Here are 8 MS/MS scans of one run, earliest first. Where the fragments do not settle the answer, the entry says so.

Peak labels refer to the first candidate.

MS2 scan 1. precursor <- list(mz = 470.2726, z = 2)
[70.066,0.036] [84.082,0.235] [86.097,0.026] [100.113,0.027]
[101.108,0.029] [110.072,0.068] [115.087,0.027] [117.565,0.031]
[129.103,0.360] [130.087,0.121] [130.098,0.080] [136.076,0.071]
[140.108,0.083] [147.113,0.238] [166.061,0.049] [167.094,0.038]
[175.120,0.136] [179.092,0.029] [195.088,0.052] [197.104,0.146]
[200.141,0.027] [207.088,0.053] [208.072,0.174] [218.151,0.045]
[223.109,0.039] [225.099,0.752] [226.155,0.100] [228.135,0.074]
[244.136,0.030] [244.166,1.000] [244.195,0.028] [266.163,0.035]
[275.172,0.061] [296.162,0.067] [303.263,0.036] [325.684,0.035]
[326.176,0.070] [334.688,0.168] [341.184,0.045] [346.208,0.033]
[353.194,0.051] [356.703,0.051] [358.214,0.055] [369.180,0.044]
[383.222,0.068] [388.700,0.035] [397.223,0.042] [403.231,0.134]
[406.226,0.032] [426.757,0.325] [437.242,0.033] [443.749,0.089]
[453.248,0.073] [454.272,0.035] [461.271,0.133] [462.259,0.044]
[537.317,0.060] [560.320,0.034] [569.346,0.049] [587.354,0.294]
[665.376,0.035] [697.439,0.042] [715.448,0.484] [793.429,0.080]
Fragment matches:
* 84.08 = imm(K-NH3)
* 101.11 = imm(K)
* 110.07 = imm(H)
* 129.10 = y1-H2O
* 130.09 = y1-NH3
* 147.11 = y1
* 197.10 = a2
* 200.14 = y2-H2O
* 207.09 = b2-H2O
* 218.15 = y2
* 225.10 = b2
* 266.16 = internal HK
* 275.17 = y3
* 346.21 = y4
* 353.19 = b3
* 397.22 = b8²⁺
* 403.23 = y5
* 426.76 = y8²⁺
* 461.27 = parent-H2O²⁺
* 537.32 = b4
* 587.35 = y6
* 665.38 = b6
* 715.45 = y7
* 793.43 = b8
First choice: SHKK[Propionyl]GAGAK 0.90

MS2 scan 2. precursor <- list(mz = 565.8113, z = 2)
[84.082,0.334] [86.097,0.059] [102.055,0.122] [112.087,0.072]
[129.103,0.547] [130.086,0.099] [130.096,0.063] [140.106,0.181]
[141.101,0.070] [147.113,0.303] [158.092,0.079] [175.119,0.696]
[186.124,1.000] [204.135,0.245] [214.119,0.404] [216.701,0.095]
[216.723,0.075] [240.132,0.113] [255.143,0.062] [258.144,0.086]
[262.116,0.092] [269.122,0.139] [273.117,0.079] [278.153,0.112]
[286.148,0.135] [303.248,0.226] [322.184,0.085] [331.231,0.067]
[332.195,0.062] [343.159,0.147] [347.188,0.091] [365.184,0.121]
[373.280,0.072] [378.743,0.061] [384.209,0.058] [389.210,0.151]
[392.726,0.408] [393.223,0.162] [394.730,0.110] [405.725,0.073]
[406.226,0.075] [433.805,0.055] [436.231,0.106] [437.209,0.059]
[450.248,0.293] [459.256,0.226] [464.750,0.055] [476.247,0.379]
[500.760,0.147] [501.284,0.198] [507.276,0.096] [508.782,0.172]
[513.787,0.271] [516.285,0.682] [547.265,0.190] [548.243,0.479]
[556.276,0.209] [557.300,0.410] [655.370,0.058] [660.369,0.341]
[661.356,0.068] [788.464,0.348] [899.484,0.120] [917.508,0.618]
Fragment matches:
* 84.08 = imm(K-NH3)
* 102.06 = imm(E)
* 129.10 = y1-H2O
* 130.09 = y1-NH3
* 147.11 = y1
* 186.12 = a2
* 204.14 = y2
* 214.12 = b2
* 258.14 = y3-NH3
* 273.12 = internal SGGA
* 332.20 = y4
* 343.16 = b3
* 389.21 = y5
* 394.73 = y8²⁺
* 450.25 = y9-H2O²⁺
* 459.26 = y9²⁺
* 476.25 = y6
* 508.78 = y10²⁺
* 557.30 = parent-NH3²⁺
* 655.37 = b5
* 660.37 = y7
* 788.46 = y8
* 899.48 = y9-H2O
* 917.51 = y9
First choice: NVEKK[Propionyl]SGGAGK 0.90

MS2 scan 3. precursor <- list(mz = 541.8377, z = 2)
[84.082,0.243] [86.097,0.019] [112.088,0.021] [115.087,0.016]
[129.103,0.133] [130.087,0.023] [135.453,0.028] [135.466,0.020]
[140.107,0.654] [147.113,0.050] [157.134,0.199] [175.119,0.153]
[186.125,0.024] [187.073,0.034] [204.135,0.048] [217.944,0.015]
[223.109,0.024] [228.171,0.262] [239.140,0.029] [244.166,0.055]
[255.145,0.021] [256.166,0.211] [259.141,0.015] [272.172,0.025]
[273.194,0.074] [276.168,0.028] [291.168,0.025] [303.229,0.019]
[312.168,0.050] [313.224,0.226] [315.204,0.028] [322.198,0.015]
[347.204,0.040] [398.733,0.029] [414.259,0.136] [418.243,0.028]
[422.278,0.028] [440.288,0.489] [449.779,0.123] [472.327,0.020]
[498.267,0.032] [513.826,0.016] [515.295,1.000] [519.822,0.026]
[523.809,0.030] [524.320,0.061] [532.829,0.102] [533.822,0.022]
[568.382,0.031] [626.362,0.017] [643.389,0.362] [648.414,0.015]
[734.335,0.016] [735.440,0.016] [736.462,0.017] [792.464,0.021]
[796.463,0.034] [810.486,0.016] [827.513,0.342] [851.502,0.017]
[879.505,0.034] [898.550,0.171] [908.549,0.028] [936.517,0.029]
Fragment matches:
* 84.08 = imm(K-NH3)
* 112.09 = imm(R-NH3)
* 157.13 = a1
* 175.12 = y1
* 228.17 = a2
* 239.14 = b2-NH3
* 256.17 = b2
* 259.14 = y2-NH3
* 276.17 = y2
* 313.22 = internal K[Propionyl]K
* 322.20 = y6²⁺
* 347.20 = y3
* 414.26 = y7²⁺
* 418.24 = y4
* 422.28 = b3-H2O
* 440.29 = b3
* 449.78 = y8²⁺
* 498.27 = y5-NH3
* 515.30 = y5
* 532.83 = parent-H2O²⁺
* 568.38 = b4
* 626.36 = y6-NH3
* 643.39 = y6
* 648.41 = b5-NH3
* 810.49 = y7-NH3
* 827.51 = y7
* 898.55 = y8
First choice: K[Propionyl]AK[Propionyl]KPAATR 0.70; or [Propionyl]-KAK[Propionyl]KPAATR 0.20

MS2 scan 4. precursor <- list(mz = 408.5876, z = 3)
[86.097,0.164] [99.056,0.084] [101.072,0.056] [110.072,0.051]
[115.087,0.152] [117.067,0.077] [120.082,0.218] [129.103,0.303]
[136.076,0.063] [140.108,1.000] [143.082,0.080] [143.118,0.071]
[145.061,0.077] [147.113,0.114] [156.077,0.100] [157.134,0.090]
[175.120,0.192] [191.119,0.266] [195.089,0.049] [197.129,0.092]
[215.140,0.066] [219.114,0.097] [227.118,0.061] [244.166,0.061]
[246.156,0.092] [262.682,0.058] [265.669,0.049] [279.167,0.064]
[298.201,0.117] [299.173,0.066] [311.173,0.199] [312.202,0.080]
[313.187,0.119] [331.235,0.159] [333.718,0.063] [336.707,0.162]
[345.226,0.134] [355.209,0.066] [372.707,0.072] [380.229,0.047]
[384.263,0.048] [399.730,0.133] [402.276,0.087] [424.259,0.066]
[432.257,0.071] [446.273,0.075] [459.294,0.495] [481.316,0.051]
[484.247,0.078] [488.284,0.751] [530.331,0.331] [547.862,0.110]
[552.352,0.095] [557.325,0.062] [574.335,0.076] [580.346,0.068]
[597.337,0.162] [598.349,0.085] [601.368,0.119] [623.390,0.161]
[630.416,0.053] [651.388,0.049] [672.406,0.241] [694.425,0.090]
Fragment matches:
* 129.10 = y1-H2O
* 147.11 = y1
* 265.67 = y5²⁺
* 311.17 = internal PAAA
* 312.20 = b6²⁺
* 313.19 = internal GAK[Propionyl]
* 331.24 = y2
* 336.71 = y7²⁺
* 384.26 = b3
* 402.28 = y3
* 424.26 = internal K[Propionyl]PAA
* 459.29 = y4
* 481.32 = b4
* 530.33 = y5
* 552.35 = b5
* 601.37 = y6
* 623.39 = b6
* 672.41 = y7
* 694.43 = b7
First choice: AKK[Propionyl]PAAAAGAK[Propionyl]K 0.55; or AK[Propionyl]KPAAAAGAK[Propionyl]K 0.35

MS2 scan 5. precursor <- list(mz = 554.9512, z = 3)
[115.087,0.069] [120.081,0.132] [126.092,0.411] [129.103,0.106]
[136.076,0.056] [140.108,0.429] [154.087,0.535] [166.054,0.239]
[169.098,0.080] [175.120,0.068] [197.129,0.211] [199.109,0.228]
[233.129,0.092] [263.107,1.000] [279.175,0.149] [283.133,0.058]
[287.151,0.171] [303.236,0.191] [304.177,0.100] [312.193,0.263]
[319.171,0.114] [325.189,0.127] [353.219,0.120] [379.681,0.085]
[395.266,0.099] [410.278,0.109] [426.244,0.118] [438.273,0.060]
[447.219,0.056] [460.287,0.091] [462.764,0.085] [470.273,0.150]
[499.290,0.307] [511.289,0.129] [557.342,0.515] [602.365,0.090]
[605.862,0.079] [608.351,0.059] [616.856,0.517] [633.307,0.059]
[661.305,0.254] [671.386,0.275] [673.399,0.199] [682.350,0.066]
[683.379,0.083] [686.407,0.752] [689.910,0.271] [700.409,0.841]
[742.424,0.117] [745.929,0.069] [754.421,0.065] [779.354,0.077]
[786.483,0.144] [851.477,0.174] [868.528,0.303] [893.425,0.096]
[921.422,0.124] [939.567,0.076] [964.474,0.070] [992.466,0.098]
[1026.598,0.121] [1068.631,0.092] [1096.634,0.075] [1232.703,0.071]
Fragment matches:
* 120.08 = imm(F)
* 136.08 = imm(Y)
* 175.12 = y1
* 279.18 = y4²⁺
* 379.68 = b7²⁺
* 460.29 = y3
* 557.34 = y4
* 661.31 = b6
* 671.39 = y5
* 742.42 = y6
* 893.43 = a8
* 921.42 = b8
* 992.47 = b9
First choice: GGNRFEPYANPTK[Propionyl]R 0.90

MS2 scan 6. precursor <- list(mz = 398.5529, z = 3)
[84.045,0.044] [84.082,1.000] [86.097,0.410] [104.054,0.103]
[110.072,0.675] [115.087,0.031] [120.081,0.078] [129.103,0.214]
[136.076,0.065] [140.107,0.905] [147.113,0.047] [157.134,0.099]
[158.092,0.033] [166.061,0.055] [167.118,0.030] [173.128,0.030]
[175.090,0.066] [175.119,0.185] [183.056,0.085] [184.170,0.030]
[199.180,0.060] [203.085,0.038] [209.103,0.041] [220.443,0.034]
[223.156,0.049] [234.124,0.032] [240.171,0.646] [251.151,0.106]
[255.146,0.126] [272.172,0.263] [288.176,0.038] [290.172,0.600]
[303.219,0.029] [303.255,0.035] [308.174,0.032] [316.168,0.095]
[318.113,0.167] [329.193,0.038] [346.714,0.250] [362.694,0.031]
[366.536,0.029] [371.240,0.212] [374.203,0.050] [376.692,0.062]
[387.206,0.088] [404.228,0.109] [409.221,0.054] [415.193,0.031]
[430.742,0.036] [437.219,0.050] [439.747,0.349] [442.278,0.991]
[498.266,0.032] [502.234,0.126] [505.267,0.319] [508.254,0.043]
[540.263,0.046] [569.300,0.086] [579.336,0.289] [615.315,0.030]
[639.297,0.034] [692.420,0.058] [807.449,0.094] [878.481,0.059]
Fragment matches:
* 86.10 = imm(L/I)
* 104.05 = imm(M)
* 110.07 = imm(H)
* 157.13 = a1
* 158.09 = y1-NH3
* 175.09 = internal MA-CO
* 175.12 = y1
* 203.09 = internal MA
* 209.10 = internal HA
* 223.16 = internal LH-CO
* 251.15 = internal LH
* 255.15 = y2-NH3
* 272.17 = y2
* 288.18 = a2
* 290.17 = y5²⁺
* 308.17 = internal HAV
* 316.17 = b2
* 318.11 = internal MAD
* 346.71 = y6²⁺
* 371.24 = y3
* 376.69 = b6²⁺
* 387.21 = b3
* 404.23 = y7²⁺
* 430.74 = y8-H2O²⁺
* 439.75 = y8²⁺
* 442.28 = y4
* 502.23 = b4
* 505.27 = y9²⁺
* 579.34 = y5
* 615.32 = b5
* 692.42 = y6
* 807.45 = y7
* 878.48 = y8
First choice: K[Propionyl]MADLHAVPR 0.75; or [Propionyl]-KMADLHAVPR 0.10

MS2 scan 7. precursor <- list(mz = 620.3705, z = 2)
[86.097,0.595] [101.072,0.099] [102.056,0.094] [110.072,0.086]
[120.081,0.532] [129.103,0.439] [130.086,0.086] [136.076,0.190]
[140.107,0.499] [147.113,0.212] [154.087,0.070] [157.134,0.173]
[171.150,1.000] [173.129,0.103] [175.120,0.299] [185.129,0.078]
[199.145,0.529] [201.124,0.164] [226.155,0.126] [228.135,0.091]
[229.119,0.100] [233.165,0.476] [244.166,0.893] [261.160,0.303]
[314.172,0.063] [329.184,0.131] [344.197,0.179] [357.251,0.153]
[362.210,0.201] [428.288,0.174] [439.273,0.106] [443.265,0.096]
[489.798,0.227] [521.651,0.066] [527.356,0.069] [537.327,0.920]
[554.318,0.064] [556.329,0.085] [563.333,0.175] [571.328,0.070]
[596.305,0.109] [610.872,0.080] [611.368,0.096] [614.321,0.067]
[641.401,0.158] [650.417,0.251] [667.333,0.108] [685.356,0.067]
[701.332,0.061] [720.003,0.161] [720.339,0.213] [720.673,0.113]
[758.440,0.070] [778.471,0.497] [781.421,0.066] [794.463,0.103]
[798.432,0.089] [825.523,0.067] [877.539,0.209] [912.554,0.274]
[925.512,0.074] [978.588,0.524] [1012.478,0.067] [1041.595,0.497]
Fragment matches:
* 86.10 = imm(L/I)
* 102.06 = imm(E)
* 129.10 = y1-H2O
* 130.09 = y1-NH3
* 147.11 = y1
* 171.15 = a2
* 199.15 = b2
* 226.16 = y2-H2O
* 244.17 = y2
* 357.25 = y3
* 428.29 = y4
* 527.36 = y5
* 611.37 = parent-H2O²⁺
* 641.40 = y6
* 825.52 = y7
* 912.55 = y8
* 1041.60 = y9
First choice: VVESK[Propionyl]NVALPK 0.90

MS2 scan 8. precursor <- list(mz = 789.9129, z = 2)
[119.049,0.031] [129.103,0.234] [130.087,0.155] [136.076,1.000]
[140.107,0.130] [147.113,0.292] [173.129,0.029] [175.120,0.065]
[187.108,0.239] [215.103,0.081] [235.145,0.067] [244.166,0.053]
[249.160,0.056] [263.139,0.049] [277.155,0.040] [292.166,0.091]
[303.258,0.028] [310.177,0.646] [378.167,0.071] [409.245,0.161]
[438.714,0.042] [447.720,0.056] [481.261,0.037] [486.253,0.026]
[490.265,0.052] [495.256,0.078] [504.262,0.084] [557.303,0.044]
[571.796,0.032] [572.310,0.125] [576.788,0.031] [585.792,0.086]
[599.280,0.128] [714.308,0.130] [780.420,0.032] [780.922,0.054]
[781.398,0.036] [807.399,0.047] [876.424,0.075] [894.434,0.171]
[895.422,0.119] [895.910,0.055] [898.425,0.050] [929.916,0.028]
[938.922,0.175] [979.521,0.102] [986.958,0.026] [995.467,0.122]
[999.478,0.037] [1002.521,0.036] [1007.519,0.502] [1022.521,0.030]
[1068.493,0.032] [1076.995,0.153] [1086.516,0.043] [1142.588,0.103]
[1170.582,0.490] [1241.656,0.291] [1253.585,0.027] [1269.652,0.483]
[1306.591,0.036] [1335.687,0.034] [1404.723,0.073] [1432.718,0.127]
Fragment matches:
* 129.10 = y1-H2O
* 130.09 = y1-NH3
* 136.08 = imm(Y)
* 147.11 = y1
* 235.15 = internal YV-CO
* 249.16 = internal IY-CO
* 263.14 = internal YV
* 277.16 = internal IY
* 292.17 = y2-H2O
* 310.18 = y2
* 409.25 = y3
* 438.71 = b7-H2O²⁺
* 447.72 = b7²⁺
* 495.26 = b8-H2O²⁺
* 504.26 = b8²⁺
* 557.30 = b4
* 572.31 = y4
* 576.79 = b9-H2O²⁺
* 585.79 = b9²⁺
* 781.40 = parent-NH3²⁺
* 807.40 = b6
* 876.42 = b7-H2O
* 894.43 = b7
* 979.52 = a8
* 1007.52 = b8
* 1022.52 = y8
* 1142.59 = a9
* 1170.58 = b9
* 1241.66 = a10
* 1269.65 = b10
* 1335.69 = y10
* 1404.72 = a11
* 1432.72 = b11
First choice: SRK[Propionyl]ESYSIYVYK 0.90

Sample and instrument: Sample from Homo sapiens. Total extracts run on SDS-PAGE; histone and SNAP-H3.3 bands excised, propionylated, trypsin digested, C8 StageTip cleaned; C18 nanoLC 50-min gradient, Q Exactive HF DDA top10. Experimental condition: strain: U2OS; material: cells (histone gel bands from total extract). Protein cleavage by trypsin. Acquisition details: instrument Q Exactive HF, fragmentation HCD.